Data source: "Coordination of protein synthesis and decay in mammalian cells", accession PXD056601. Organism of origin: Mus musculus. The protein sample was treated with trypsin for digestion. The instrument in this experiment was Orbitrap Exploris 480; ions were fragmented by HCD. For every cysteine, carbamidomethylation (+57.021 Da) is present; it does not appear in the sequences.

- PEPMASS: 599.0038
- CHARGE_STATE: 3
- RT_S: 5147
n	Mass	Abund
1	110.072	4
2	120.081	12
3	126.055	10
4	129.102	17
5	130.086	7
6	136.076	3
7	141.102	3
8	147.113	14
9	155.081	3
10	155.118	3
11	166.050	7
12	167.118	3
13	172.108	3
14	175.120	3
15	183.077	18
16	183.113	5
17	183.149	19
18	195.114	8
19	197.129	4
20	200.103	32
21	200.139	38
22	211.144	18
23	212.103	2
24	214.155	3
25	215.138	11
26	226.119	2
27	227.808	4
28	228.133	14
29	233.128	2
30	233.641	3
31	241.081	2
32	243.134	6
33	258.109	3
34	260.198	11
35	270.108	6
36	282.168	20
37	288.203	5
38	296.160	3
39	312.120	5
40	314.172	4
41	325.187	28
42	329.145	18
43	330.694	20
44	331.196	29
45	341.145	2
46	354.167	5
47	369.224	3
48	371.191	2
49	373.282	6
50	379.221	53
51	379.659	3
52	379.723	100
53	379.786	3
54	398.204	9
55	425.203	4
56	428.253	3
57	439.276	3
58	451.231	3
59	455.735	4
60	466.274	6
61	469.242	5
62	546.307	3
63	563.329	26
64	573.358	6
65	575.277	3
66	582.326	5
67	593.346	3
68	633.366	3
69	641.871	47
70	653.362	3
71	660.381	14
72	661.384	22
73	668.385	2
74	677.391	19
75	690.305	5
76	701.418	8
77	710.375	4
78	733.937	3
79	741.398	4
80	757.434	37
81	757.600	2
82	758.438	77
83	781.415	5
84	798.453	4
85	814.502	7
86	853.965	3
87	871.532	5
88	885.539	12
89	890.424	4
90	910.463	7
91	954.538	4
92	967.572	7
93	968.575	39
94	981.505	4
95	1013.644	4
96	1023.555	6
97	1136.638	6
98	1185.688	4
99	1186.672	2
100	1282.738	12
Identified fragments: 147.113 [y1 +K], 260.198 [y2 +L], 373.282 [y3 +L], 573.358 [y5 +AE], 701.418 [y6 +Q], 814.502 [y7 +I], 885.539 [y8 +A], 1013.644 [y9 +K], 1185.688 [y11 +GD], 593.346 [y11++], 1282.738 [y12 +P], 641.871 [y12++], 677.391 [y13++ +A], 733.937 [y14++ +I], 798.453 [y15++ +E], 200.103 [b2 +AQ], 329.145 [b3 +E], 910.463 [b9], 455.735 [b9++], 981.505 [b10 +A], 129.102 [y1-H2O], 130.086 [y1-NH3], 633.366 [y12-NH3++], 668.385 [y13-H2O++], 853.965 [y16-NH3++], 183.077 [b2-NH3], 312.120 [b3-NH3], 425.203 [b4-NH3], 172.108 [a2], 226.119 [APG internal], 270.108 [PGD internal], 296.160 [EIA-H2O internal], 314.172 [EIA internal], 341.145 [APGD internal], 371.191 [QEI internal], 398.204 [PGDK internal], 428.253 [DKAI internal], 469.242 [PGDKA internal], 582.326 [PGDKAI internal]
Interpretation: AQEIAPGDKAIQAELLK (confidence 99%)
Mods: none
Chemical formula: C79H135N21O26
Calculated mass: 1793.9887 Da
Precursor error: +0.5 ppm
Cleavages seen: 13 of 16
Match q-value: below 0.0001
Protein match: Peptidyl-prolyl cis-trans isomerase D (Ppid, Q9CR16)
Residues: 333-349
Species: Mus musculus
Order taken from the database: A1-Q2, G7-D8, A13-E14
Likely interfering peptide: NLPLPPPPPPR (2+), giving 175.120 [y1], 228.133 [b2], 325.187 [b3], 369.224 [y3], 466.274 [y4], 563.329 [y5], 660.381 [y6], 757.434 [y7], 967.572 [y9]